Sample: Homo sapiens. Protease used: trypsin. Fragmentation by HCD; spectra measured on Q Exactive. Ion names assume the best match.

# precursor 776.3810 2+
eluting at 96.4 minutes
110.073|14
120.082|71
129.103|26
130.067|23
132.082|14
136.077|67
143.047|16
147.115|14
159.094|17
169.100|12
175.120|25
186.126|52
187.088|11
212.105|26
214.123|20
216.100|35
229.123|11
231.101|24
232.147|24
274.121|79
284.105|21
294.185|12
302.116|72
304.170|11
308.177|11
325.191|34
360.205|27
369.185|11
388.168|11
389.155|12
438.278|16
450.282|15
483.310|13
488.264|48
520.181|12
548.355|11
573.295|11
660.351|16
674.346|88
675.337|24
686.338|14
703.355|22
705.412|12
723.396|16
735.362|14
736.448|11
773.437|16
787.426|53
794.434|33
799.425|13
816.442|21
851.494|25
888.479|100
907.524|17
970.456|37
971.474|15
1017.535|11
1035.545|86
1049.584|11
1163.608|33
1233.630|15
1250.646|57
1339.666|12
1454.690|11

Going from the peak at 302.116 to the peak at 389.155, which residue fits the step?
Subtraction gives 87.039, which matches the residue mass of serine (S) (87.032).

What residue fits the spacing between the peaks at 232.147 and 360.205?
Observed 128.058, residue mass 128.059, matched to glutamine (Q).

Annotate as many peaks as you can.
888.48 = y7 | 674.35 = y5 | 1035.55 = y8 | 274.12 = a2 | 302.12 = b2 | 120.08 = immonium F | 1250.65 = y10 | 787.43 = y6 | 488.26 = y4 | 216.10 = internal-SQ | 1163.61 = y9 | 360.21 = y3 | 175.12 = y1 | 232.15 = y2 | 284.11 = b2-H2O | 159.09 = immonium W | 1233.63 = y10-NH3 | 389.16 = b3 | 573.30 = y9-H2O++ | 1017.54 = y8-H2O

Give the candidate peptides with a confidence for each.
1. DWSQFTLWQQGR [99%]

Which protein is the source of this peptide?
Aspartyl/asparaginyl beta-hydroxylase (ASPH, Q12797), residues 624 to 635.

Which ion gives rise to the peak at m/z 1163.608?
The signal at m/z 1163.608 corresponds to y9, namely the last 9 residues (QFTLWQQGR), charge 1+.

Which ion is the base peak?
Peak at m/z 888.479, assigned y7: the last 7 residues (TLWQQGR), charge 1+.

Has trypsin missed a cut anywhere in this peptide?
No site was missed.